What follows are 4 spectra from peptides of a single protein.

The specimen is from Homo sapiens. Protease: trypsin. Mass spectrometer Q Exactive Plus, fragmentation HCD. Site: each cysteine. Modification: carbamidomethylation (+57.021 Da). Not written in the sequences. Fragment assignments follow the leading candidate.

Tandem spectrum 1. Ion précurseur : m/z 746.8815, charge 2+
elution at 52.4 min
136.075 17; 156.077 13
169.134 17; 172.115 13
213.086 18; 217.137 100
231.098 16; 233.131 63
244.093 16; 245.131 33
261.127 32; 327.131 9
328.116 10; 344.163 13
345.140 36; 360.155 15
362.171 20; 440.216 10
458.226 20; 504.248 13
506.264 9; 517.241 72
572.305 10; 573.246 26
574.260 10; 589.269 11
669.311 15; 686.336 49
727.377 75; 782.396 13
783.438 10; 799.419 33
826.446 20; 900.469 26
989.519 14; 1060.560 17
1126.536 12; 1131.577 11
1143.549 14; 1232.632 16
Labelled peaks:
m/z 156.077: y1
m/z 517.241: y4
m/z 727.377: y6
m/z 826.446: y7
m/z 989.519: y8
m/z 1131.577: y10
m/z 1232.632: y11
m/z 261.127: b2
m/z 362.171: b3
m/z 504.248: b5
m/z 344.163: b3-H2O
m/z 233.131: a2
m/z 572.305: int(PLPTY)
m/z 136.075: Imm-Y
Assignment: M(+15.99)ITAAYVPLPTYH
P(correct): 99%
Competing matches: none found

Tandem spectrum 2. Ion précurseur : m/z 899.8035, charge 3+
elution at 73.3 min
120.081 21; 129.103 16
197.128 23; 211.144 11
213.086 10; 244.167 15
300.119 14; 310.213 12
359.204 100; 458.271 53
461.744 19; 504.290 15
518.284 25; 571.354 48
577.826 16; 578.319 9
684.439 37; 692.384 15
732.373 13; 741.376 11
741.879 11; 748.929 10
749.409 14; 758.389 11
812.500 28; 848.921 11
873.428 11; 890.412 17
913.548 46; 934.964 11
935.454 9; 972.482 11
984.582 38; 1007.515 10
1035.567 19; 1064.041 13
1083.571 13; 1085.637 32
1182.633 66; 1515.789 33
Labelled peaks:
m/z 359.204: y3
m/z 458.271: y4
m/z 571.354: y5
m/z 684.439: y6
m/z 812.500: y7
m/z 913.548: y8
m/z 984.582: y9
m/z 1085.637: y10
m/z 1515.789: y14
m/z 758.389: y14(2+)
m/z 197.128: b2
m/z 310.213: b3
m/z 461.744: b8(2+)
m/z 1035.567: b9
m/z 518.284: b9(2+)
m/z 1182.633: b10
m/z 741.376: b13(2+)
m/z 1064.041: b19(2+)
m/z 732.373: b13-H2O(2+)
m/z 848.921: b15-NH3(2+)
m/z 934.964: b17-NH3(2+)
m/z 211.144: int(PL)
m/z 213.086: int(PD)
m/z 300.119: int(PDS)
m/z 120.081: Imm-F
m/z 741.879: b13(2+) iso1
Assignment: VPLPTYHNLFPDSMTATQLLVPSR
P(correct): 99%
Competing matches: none found

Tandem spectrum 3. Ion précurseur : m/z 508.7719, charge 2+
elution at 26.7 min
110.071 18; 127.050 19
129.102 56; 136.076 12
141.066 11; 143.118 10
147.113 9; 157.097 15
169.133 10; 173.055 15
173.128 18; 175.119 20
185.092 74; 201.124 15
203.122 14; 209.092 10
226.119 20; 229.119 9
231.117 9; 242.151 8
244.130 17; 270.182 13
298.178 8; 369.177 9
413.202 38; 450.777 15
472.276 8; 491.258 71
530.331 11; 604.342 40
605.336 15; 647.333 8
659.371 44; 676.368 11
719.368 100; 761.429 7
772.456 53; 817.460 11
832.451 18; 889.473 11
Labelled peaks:
m/z 175.119: y1
m/z 491.258: y5
m/z 604.342: y6
m/z 719.368: y7
m/z 832.451: y8
m/z 889.473: y9
m/z 185.092: b2
m/z 298.178: b3
m/z 413.202: b4
m/z 157.097: a2
m/z 270.182: a3
m/z 201.124: int(ID-CO)
m/z 229.119: int(ID)
Assignment: (+26.02)-TGIDLGTTGR
P(correct): 85%
Competing matches: none found

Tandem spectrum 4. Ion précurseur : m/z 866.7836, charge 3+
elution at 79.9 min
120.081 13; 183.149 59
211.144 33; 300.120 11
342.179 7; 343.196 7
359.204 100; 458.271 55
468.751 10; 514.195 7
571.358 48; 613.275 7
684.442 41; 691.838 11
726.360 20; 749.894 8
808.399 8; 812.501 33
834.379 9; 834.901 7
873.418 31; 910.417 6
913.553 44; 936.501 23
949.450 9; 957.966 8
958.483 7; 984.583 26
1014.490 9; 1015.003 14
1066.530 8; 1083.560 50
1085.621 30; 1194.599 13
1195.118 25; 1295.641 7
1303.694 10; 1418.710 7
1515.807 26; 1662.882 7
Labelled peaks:
m/z 359.204: y3
m/z 458.271: y4
m/z 571.358: y5
m/z 684.442: y6
m/z 812.501: y7
m/z 913.553: y8
m/z 984.583: y9
m/z 1085.621: y10
m/z 1303.694: y12
m/z 1418.710: y13
m/z 1515.807: y14
m/z 1662.882: y15
m/z 1194.599: y21(2+)
m/z 211.144: b2
m/z 936.501: b8
m/z 468.751: b8(2+)
m/z 1083.560: b9
m/z 1295.641: b11
m/z 691.838: b12(2+)
m/z 957.966: b17(2+)
m/z 1014.490: b18(2+)
m/z 342.179: y3-NH3
m/z 749.894: y14-NH3(2+)
m/z 1066.530: b9-NH3
m/z 834.901: b15-NH3(2+)
m/z 949.450: b17-NH3(2+)
m/z 183.149: a2
m/z 300.120: int(PDS)
m/z 343.196: int(TQL)
m/z 613.275: int(PTYHN)
m/z 726.360: int(PTYHNL)
m/z 120.081: Imm-F
Assignment: PLPTYHNLFPDSMTATQLLVPSR
P(correct): 99%
Competing matches: none found

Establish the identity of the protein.
RNA-binding protein 39 (RBM39, Q14498).

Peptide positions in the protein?
TGIDLGTTGR (347-356), MITAAYVPLPTYH (500-512), VPLPTYHNLFPDSMTATQLLVPSR (506-529), PLPTYHNLFPDSMTATQLLVPSR (507-529).

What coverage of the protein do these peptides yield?
They cover 8% of the protein, 40 of its 530 residues.